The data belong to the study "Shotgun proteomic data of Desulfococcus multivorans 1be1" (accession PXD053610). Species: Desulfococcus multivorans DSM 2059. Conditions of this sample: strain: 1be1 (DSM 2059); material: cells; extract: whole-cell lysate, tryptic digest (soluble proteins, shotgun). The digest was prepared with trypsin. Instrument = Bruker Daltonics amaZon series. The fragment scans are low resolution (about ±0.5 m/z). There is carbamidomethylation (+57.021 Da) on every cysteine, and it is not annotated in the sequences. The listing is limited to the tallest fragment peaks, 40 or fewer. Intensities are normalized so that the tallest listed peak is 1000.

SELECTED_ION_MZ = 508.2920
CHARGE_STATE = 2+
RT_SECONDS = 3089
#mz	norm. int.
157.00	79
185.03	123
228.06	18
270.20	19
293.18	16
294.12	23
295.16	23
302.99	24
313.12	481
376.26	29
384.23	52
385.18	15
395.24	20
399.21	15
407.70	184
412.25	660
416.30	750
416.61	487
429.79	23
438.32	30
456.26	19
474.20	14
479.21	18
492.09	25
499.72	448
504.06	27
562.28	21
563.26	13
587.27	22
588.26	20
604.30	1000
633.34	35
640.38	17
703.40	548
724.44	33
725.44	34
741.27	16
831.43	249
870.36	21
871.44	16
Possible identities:
  AIQVPMTQK: very strong
Mods: none; Molecular formula: C44H78N12O13S; Protein: Uncharacterized protein (dsmv_2412, S7V0X4); Observed mass: 1014.569 Da; Order taken from the database: A1-I2, P5-M6, T7-K9
Interpreted peaks: 157.00 (a2); 185.03 (b2); 313.12 (b3); 376.26 (y3); 384.23 (a4); 395.24 (b4-NH3); 407.70 (y7-H2O^2 or y7-NH3^2); 412.25 (b4); 416.30 (y7^2); 587.27 (y5-NH3); 604.30 (y5); 640.38 (b6); 703.40 (y6); 724.44 (b7-NH3); 831.43 (y7)